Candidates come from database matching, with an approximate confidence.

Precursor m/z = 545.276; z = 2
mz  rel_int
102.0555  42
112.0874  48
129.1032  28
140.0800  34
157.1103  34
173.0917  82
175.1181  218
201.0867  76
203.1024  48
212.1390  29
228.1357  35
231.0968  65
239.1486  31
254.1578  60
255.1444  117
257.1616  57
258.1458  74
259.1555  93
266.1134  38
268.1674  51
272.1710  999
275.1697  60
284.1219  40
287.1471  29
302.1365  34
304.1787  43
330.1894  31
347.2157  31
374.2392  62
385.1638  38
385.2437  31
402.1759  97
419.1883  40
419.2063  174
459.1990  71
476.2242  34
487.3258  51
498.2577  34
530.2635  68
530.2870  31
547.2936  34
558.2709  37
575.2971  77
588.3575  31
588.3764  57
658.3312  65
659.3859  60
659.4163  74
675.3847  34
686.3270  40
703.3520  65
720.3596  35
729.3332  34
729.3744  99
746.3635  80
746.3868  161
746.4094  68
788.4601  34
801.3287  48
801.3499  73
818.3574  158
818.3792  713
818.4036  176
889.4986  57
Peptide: RFDGVQDPR
Assignment confidence: 99%
Mods: none; Calculated monoisotopic mass: 1088.5363 Da; Cleavages seen: 7 of 8; Protein match: Membrane-associated progesterone receptor component 1 (Pgrmc1, O55022); Species: Mus musculus; Precursor neutral mass: 1088.537 Da; Stretches of unproven order: R1-F2
Ion assignments: 272.1710 is y_2, 818.3792 is b_7, 175.1181 is y_1, 419.2063 is b_3, 255.1444 is y_2-NH3, 402.1759 is b_3-NH3, 575.2971 is b_5, 801.3499 is b_7-NH3, 459.1990 is b_4-NH3, 703.3520 is b_6, 112.0874 is imm(R-NH3), 304.1787 is b_2, 686.3270 is b_6-NH3, 558.2709 is b_5-NH3, 228.1357 is internal VQ, 476.2242 is b_4, 157.1103 is y_1-H2O, 287.1471 is b_2-NH3

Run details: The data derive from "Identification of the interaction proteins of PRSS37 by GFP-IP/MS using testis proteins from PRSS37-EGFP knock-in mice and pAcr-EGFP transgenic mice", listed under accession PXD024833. organism=Mus musculus. Conditions of this sample: material: testis; genotype: PRSS37-EGFP knock-in heterozygous; extract: anti-GFP immunoprecipitation. The protein sample was treated with trypsin for digestion. Data were collected on TripleTOF 5600.